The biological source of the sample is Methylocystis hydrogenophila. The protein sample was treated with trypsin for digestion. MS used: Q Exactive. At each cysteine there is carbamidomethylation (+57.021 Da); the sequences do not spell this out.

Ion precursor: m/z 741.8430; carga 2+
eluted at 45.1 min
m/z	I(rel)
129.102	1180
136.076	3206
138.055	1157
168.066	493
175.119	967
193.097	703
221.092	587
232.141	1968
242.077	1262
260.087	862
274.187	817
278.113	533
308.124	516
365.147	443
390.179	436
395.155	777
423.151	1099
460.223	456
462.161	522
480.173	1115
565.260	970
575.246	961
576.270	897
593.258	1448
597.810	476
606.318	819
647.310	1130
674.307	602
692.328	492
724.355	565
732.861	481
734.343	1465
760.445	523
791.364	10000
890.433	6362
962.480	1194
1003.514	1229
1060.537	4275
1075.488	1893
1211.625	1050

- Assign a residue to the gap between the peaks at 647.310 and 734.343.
  That is a gap of 87.033, so it matches serine (S) (residue mass 87.032).

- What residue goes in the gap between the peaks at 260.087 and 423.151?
  The difference is 163.064, which corresponds to tyrosine (Y), residue mass 163.063.

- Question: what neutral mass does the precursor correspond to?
  First m/z − 1.00728, then × 2: 1481.671 Da.

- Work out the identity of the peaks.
  * 175.119 = y(1)
* 232.141 = y(2)
* 576.270 = y(5)
* 647.310 = y(6)
* 734.343 = y(7)
* 791.364 = y(8)
* 890.433 = y(9)
* 1003.514 = y(10)
* 1060.537 = y(11)
* 260.087 = b(3)
* 423.151 = b(4)
* 480.173 = b(5)
* 593.258 = b(6)
* 692.328 = b(7)
* 242.077 = b(3)-H2O
* 462.161 = b(5)-H2O
* 575.246 = b(6)-H2O
* 395.155 = a(4)
* 565.260 = a(6)
* 193.097 = GY-CO internal
* 221.092 = GY internal
* 278.113 = GYG internal
* 308.124 = SGY internal
* 365.147 = SGYG internal
* 136.076 = imm. Y

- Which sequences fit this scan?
  DSGYGLVGSATQDGR, probability 99%

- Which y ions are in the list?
  y1, y2, y5, y6, y7, y8, y9, y10 and y11.